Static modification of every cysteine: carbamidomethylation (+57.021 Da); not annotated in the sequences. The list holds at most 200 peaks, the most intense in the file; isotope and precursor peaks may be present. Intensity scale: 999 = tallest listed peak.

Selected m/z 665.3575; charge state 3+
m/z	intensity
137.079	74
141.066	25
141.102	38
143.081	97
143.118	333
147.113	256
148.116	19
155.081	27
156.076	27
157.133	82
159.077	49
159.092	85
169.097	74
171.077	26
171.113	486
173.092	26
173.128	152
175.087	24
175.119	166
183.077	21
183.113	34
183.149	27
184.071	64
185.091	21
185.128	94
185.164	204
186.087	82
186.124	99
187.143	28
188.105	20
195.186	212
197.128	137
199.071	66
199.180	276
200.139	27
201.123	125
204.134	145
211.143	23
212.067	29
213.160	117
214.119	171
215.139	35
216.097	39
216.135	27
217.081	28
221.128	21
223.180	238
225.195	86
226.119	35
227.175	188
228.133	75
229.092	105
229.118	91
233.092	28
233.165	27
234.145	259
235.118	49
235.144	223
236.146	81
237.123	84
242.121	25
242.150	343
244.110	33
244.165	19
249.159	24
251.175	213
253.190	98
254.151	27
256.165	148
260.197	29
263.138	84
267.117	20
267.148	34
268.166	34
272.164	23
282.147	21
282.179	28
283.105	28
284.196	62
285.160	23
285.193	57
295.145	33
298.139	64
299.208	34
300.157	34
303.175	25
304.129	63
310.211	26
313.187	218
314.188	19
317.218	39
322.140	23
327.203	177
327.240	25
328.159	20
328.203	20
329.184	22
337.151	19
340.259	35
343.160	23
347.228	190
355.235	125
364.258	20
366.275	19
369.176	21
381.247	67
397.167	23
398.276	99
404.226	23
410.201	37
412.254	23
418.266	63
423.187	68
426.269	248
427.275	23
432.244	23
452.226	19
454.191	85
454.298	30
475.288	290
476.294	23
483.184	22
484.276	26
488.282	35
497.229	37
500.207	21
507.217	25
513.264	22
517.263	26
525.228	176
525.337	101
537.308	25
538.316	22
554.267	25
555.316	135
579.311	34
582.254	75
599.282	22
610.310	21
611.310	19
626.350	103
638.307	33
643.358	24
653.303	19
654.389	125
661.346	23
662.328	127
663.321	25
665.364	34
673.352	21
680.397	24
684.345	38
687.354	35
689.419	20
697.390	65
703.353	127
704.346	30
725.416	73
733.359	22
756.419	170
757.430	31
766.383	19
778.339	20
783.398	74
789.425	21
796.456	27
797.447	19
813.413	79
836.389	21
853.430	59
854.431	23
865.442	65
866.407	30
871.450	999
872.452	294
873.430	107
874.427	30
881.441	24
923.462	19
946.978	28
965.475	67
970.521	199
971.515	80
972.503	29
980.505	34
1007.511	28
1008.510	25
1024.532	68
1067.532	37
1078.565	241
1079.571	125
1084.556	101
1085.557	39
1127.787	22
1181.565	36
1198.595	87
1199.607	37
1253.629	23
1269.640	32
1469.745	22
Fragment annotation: 147.113: y1, 234.145: y2, 347.228: y3, 418.266: y4, 475.288: y5, 756.419: y8, 871.450: y9, 970.521: y10, 1084.556: y11, 1198.595: y12, 1269.640: y13, 171.113: b2, 242.150: b3, 313.187: b4, 426.269: b5, 525.337: b6, 654.389: b7, 725.416: b8, 796.456: b9, 1024.532: b11, 216.135: y2-H2O, 201.123: y4-NH3^2, 853.430: y9-H2O, 1067.532: y11-NH3, 1181.565: y12-NH3, 662.328: y14-NH3^2, 1007.511: b11-NH3, 143.118: a2, 285.193: a4, 398.276: a5, 143.081: internal-AA, 157.133: internal-AL-CO, 185.128: internal-AL, 185.164: internal-LV-CO, 186.087: internal-AN, 186.124: internal-NV-CO, 213.160: internal-LV, 214.119: internal-NV, 229.092: internal-NN, 229.118: internal-VE, 256.165: internal-AAL, 284.196: internal-ALV, 300.157: internal-VEA, 327.203: internal-AAAL, 328.159: internal-NNV, 329.184: internal-GALS, 355.235: internal-AALV, 148.116: y1 isotope, 314.188: b4 isotope, 328.203: internal-AAAL isotope, 427.275: b5 isotope, 476.294: y5 isotope, 854.431: y9-H2O isotope, 872.452: y9 isotope, 1008.510: b11-NH3 isotope, 1085.557: y11 isotope, 1199.607: y12 isotope
Sequence: VAAALVEAANNVDD[Dehydrated]LAGALSK
Posterior probability: 0.80
Next best: other 0.20

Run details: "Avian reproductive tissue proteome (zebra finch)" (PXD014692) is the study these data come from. The sample was obtained from Taeniopygia guttata. Conditions of this sample: run type: fraction series; extract: RIPA buffer protein extract, SDS-PAGE in-gel tryptic digest. Digest: trypsin. The spectra come from Q Exactive, and fragmentation was by HCD.